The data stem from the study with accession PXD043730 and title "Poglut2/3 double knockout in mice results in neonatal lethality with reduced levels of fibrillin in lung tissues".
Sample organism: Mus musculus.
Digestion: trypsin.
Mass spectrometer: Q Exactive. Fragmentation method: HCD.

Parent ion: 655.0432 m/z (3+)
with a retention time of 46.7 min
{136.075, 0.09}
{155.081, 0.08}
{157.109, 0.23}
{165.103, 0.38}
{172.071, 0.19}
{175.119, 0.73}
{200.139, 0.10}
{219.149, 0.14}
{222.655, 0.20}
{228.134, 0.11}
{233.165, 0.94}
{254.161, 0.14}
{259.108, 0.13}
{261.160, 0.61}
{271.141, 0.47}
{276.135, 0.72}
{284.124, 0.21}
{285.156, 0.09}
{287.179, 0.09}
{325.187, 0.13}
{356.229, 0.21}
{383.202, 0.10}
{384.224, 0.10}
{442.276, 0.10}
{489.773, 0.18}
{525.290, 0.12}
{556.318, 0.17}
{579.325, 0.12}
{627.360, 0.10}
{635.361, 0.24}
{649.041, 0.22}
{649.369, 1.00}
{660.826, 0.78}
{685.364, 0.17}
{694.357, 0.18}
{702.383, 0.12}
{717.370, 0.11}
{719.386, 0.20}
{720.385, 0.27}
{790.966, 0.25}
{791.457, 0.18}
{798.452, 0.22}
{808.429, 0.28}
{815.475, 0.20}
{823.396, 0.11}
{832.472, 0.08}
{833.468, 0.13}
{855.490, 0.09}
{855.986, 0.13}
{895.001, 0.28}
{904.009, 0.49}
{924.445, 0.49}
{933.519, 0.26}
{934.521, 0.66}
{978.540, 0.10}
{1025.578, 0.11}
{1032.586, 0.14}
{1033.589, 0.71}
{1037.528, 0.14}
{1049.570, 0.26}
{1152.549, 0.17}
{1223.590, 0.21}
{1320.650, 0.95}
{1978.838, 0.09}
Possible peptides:
#1 RPEATVPGLGAVLEELRR, 99%
PTMs: none
Molecular formula: C85H147N27O26
Error: +3.4 ppm
Explained intensity: 36%
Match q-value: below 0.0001
Protein match: Pentraxin-related protein PTX3 (Ptx3, P48759)
Location: 141-158
Protein's organism: Mus musculus
Observed mass: 1962.108 Da
Residues whose order the peaks leave open: A4-G8, L9-G10, L16-R17
Identified fragments: 175.119 = y_1, 222.655 = y_3++, 287.179 = y_4++, 702.383 = y_5, 815.475 = y_6, 790.966 = y_15++, 855.490 = y_16++, 904.009 = y_17++, 254.161 = b_2, 383.202 = b_3, 808.429 = b_8, 978.540 = b_10, 489.773 = b_10++, 1049.570 = b_11, 525.290 = b_11++, 895.001 = b_17++, 157.109 = y_1-H2O, 556.318 = y_4-NH3, 685.364 = y_5-NH3, 798.452 = y_6-NH3, 1025.578 = y_9-NH3, 649.041 = parent-H2O+++, 649.369 = parent-NH3+++, 228.134 = internal GLG, 325.187 = internal PGLG, 855.986 = y_16++ 13C